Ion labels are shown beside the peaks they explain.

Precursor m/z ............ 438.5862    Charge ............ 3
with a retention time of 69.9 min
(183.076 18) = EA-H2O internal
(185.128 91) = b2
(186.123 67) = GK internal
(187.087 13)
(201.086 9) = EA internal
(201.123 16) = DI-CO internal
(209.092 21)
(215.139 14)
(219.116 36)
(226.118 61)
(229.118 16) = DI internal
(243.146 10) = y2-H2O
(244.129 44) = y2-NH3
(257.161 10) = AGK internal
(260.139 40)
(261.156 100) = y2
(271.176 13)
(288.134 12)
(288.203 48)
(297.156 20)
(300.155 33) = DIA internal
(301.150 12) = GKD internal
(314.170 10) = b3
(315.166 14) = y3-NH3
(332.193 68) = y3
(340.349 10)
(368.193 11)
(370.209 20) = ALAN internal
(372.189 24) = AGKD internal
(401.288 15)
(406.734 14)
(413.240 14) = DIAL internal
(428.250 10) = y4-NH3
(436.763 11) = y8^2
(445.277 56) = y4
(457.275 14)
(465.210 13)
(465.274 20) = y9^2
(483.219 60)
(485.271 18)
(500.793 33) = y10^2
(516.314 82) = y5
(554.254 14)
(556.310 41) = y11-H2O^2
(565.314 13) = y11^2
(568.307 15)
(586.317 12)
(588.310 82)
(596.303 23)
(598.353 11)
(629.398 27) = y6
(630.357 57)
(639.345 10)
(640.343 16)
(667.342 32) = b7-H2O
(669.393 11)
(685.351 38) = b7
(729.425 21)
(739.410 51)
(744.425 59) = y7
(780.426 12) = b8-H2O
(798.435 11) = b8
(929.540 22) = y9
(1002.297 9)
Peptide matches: {"AIEAGKDIALANK": "99%"}
Formula: C57H100N16O19; Precursor mass error: +1.3 ppm; Protein match: 1-deoxy-D-xylulose 5-phosphate reductoisomerase (dxr, Q8KG43)

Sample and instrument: The sample material stems from Chlorobaculum tepidum TLS. Experimental condition: material: whole cell lysate; time: 40 hours post incubation. The digestion used trypsin. Tandem mass spectra were obtained by HCD.